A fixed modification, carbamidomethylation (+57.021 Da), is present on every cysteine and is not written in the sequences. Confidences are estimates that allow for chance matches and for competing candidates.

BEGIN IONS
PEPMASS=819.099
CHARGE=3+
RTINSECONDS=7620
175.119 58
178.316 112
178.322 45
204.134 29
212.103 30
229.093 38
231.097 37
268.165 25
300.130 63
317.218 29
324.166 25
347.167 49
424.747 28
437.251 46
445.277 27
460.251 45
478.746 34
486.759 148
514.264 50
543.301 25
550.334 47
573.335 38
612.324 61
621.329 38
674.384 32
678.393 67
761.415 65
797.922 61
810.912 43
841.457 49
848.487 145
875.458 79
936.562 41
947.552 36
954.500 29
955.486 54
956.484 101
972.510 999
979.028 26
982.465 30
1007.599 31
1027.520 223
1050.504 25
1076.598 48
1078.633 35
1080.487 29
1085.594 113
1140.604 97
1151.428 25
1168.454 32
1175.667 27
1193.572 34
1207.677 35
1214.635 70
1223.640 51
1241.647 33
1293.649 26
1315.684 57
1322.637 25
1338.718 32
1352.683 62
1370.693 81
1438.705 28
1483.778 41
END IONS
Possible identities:
* VSHLLQYDALTELPNSTLLGDR | 99%
Elemental formula: C108H175N29O36
Calculated monoisotopic mass: 2454.2755 Da
Observed mass: 2454.275 Da
Order taken from the database: V1-H3, G20-D21
Ion assignments: 175.119 -> y_1; 212.103 -> internal PN; 231.097 -> internal TE; 324.166 -> b_3; 347.167 -> y_3; 437.251 -> b_4; 460.251 -> y_4; 478.746 -> b_8(2+); 486.759 -> y_9(2+); 514.264 -> b_9(2+); 543.301 -> y_10(2+); 550.334 -> b_5; 573.335 -> y_5; 612.324 -> b_11-H2O(2+); 621.329 -> b_11(2+); 674.384 -> y_6; 678.393 -> b_6; 761.415 -> y_7; 841.457 -> b_7; 875.458 -> y_8; 954.500 -> y_9-H2O; 955.486 -> y_9-NH3; 956.484 -> b_8; 972.510 -> y_9; 1027.520 -> b_9; 1085.594 -> y_10; 1140.604 -> b_10; 1214.635 -> y_11; 1223.640 -> b_11-H2O; 1241.647 -> b_11; 1315.684 -> y_12; 1352.683 -> b_12-H2O; 1370.693 -> b_12; 1483.778 -> b_13

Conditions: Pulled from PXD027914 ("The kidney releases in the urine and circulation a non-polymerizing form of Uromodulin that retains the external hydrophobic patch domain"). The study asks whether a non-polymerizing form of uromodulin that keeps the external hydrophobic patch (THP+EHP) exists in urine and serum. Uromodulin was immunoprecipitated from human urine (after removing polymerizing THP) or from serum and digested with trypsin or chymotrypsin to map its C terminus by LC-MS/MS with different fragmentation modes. Sample conditions: organism: Homo sapiens; method: Orbitrap Fusion Lumos, trypsin digest, EThcD. The proteins were cleaved with trypsin. The technique used to fragment the peptides was HCD.